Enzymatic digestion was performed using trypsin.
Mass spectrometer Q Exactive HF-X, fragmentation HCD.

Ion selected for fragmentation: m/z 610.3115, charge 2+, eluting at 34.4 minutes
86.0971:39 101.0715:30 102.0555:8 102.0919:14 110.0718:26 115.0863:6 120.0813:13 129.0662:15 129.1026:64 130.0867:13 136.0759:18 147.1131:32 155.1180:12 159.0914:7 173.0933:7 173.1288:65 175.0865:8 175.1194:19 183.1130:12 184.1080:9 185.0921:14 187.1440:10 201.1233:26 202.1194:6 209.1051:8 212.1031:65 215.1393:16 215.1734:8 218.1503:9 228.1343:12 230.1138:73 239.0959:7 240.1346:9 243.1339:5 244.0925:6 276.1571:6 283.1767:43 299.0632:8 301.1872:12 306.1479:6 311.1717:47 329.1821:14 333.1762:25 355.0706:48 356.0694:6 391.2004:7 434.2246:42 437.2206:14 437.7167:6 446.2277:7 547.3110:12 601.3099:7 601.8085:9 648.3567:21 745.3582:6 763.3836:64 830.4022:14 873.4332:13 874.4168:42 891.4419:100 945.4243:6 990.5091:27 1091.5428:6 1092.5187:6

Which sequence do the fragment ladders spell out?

Precursor at m/z 610.3115 and 2+, hence neutral mass 1218.608 Da.

y ions read from the C-terminal end; the starting point is water plus a proton (19.018):
y1 147.1131: +128.0953 = K
y2 276.1571: +129.0440 = E
y3 333.1762: +57.0191 = G
y4 434.2246: +101.0484 = T
y5 547.3110: +113.0864 = L/I
y6 648.3567: +101.0457 = T
y7 763.3836: +115.0269 = D
y8 891.4419: +128.0583 = Q
y9 990.5091: +99.0672 = V
How far from the last y ion to MH+? 229.11 = possibly Q + T (order not shown)

b series, read from the N-terminus, beginning at a proton (1.007):
b 129.0662: +128.0589 = possibly Q, or A + G (order not shown)
b 230.1138: +101.0476 = T
b 329.1821: +99.0683 = V

Reading, N- to C-terminus: [128.0589]TVQDTLTGEK (unresolved stretches are given as masses). I and L are not distinguished.

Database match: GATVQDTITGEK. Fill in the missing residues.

Gap 128.0589 -> GA (128.059)
Peptide mass: 1218.609 Da (calculated).

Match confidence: 0.99
Peak identities: 147.1131: y(1), 276.1571: y(2), 333.1762: y(3), 434.2246: y(4), 547.3110: y(5), 648.3567: y(6), 763.3836: y(7), 891.4419: y(8), 446.2277: y(8)²⁺, 990.5091: y(9), 129.0662: b(2), 230.1138: b(3), 329.1821: b(4), 129.1026: y(1)-H2O, 130.0867: y(1)-NH3, 873.4332: y(8)-H2O, 874.4168: y(8)-NH3, 437.2206: y(8)-H2O²⁺, 437.7167: y(8)-NH3²⁺, 212.1031: b(3)-H2O, 311.1717: b(4)-H2O, 101.0715: a(2), 202.1194: a(3), 301.1872: a(4), 601.3099: p-H2O²⁺, 173.0933: AT internal, 173.1288: TV-CO internal, 183.1130: TV-H2O internal, 187.1440: TI-CO internal, 201.1233: TV internal, 215.1393: TI internal, 228.1343: VQ internal, 244.0925: QD internal, 86.0971: immonium L/I, 102.0555: immonium E, 601.8085: p-H2O²⁺+i